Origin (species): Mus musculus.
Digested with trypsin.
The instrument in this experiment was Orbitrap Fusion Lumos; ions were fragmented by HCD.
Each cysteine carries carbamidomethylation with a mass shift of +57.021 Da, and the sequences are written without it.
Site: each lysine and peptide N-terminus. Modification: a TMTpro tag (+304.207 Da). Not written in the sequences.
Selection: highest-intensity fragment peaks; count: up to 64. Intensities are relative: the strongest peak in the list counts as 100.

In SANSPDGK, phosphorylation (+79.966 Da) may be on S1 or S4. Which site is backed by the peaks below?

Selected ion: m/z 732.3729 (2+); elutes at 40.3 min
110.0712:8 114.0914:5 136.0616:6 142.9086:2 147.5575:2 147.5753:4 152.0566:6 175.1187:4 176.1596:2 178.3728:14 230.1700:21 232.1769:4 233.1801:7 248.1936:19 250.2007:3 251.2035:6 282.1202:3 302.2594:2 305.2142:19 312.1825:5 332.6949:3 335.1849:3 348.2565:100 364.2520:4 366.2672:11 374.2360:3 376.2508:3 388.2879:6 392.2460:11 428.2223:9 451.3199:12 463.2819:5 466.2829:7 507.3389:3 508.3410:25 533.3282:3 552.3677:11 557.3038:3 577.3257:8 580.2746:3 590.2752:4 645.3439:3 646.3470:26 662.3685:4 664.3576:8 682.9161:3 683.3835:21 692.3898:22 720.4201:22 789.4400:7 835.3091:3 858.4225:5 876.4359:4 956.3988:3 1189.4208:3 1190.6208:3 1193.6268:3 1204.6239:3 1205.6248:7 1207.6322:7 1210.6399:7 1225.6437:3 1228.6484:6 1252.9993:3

Site assignment: S4 (SANS(+79.97)PDGK). Compatible with b1+ at 392.2460, b2+ at 463.2819 and b3+ at 577.3257: S4. Not compatible: S1.

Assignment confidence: 0.99
Annotation:
tag ion	305.2142
a1+	364.2520
b1+	392.2460
y1+	451.3199
b2+	463.2819
y2+	508.3410
b3+	577.3257
b4-H3PO4+	646.3470
precursor-H3PO4++	683.3835
y4+	720.4201
y5-H3PO4+	789.4400
b6-H3PO4+	858.4225
b6+	956.3988